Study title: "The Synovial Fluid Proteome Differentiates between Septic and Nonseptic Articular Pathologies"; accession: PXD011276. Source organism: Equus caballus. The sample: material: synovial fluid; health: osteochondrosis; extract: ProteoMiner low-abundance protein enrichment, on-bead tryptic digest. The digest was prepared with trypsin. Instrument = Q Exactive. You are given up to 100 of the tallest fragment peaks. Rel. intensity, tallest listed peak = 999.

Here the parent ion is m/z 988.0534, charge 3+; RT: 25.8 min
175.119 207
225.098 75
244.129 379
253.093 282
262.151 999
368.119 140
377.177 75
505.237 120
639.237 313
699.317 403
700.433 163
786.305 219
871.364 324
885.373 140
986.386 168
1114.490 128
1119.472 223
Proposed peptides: {"[+57.0215]-DVDHDFVGDAC[+57.0215]DSDQDKDGDGHQDSR": "35%", "anything else": "65%"}
Interpreted peaks:
m/z 175.119: y1
m/z 225.098: int DH-CO
m/z 244.129: a2
m/z 253.093: int DH
m/z 262.151: y2
m/z 368.119: int DHD
m/z 377.177: y3
m/z 505.237: y4
m/z 639.237: b5
m/z 699.317: y6
m/z 786.305: b6
m/z 871.364: y8
m/z 885.373: b7
m/z 986.386: y9
m/z 1114.490: y10